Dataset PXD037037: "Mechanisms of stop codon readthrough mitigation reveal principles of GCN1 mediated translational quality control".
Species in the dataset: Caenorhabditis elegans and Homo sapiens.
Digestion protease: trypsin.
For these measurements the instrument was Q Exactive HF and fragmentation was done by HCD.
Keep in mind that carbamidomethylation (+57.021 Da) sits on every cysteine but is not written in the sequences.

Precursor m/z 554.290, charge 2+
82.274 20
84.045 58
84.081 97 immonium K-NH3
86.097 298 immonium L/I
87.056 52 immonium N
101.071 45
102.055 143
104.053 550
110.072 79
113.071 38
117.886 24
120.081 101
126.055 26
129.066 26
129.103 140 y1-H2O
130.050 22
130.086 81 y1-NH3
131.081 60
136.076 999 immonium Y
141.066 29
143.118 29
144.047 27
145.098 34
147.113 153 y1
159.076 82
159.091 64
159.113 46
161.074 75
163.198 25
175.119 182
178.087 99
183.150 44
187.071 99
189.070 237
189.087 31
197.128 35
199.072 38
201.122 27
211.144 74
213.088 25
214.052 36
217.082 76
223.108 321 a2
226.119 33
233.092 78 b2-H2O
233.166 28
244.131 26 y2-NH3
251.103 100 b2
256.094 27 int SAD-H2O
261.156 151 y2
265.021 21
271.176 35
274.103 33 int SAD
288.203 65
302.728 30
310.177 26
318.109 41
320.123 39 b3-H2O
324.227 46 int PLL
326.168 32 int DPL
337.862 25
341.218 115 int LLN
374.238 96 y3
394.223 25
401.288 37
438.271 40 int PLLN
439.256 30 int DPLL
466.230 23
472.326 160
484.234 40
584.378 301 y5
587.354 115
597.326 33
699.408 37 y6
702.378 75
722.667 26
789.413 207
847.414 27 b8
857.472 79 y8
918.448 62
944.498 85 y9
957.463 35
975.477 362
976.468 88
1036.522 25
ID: YSSADPLLNK (prob. 99%)
Modified residues: none; Chemical formula: C49H78N12O17; Theoretical neutral mass: 1106.5608 Da; Bond coverage: 7 of 9; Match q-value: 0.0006; Protein match: Putative inositol monophosphatase 3 (gpap-1, Q5ZEQ3); Protein positions: 316-325; Precursor neutral mass: 1106.565 Da
Probably co-isolated: MGESDDAILR (2+, m/z 553.76): y1 175.119, b2 189.070, y2 288.203, b3 318.109, y3 401.288, y4 472.326, y5 587.354, y6 702.378, y7 789.413, y8 918.448, y9 975.477